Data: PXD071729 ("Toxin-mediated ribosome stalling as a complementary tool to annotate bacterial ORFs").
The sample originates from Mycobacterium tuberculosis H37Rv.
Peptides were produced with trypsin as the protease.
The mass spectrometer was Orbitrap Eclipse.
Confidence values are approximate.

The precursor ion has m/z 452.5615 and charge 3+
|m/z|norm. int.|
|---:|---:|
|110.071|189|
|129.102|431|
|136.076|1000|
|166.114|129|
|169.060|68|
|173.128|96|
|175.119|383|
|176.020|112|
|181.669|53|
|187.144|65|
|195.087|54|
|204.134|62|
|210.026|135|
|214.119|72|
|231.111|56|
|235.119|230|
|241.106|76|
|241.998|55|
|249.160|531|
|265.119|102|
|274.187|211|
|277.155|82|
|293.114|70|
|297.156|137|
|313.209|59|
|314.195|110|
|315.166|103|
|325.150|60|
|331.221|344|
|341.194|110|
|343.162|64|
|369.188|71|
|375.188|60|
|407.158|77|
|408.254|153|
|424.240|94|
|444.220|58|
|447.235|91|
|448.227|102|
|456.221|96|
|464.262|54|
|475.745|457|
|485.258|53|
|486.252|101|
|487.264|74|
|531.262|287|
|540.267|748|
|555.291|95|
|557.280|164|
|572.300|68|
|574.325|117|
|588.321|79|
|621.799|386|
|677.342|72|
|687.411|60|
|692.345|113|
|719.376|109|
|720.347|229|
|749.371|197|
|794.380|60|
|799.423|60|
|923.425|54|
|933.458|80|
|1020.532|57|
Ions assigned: y1 +R (175.119), y2 +R (331.221), y2 2+ (166.114), y6 2+ (369.188), y8 2+ +GV (447.235), y9 2+ +G (475.745), y10 2+ +E (540.267), y11 2+ +Y (621.799), b2 +LY (277.155), y2-H2O (313.209), y2-NH3 (314.195), y4-H2O (485.258), y5-NH3 (557.280), y6-NH3 (720.347), y9-NH3 (933.458), y10-H2O 2+ (531.262), a2 (249.160), int(GGV) (214.119), int(YE-CO) (265.119), int(YE) (293.114), int(EGGV) (343.162), int(YEGG) (407.158), imm. Y (136.076)
ID: LYEGGVYAGDRR 0.99
Mods: none | Elemental formula: C59H90N18O19 | Calculated monoisotopic mass: 1354.6630 Da | Matched intensity: 57% | Backbone bonds with an ion: 7 of 11 | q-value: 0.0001 | Protein: SteA-like C-terminal domain-containing protein (Rv1697, O33198) | Species: Mycobacterium tuberculosis | Measured neutral mass: 1354.663 Da
Likely interfering peptide: TKPHVNIGTIGHVDHGK/4 at m/z 453.25, with y2 (204.134), y3 (341.194), y4 (456.221), b4 (464.262), y5 (555.291), y6 (692.345), y7 (749.371)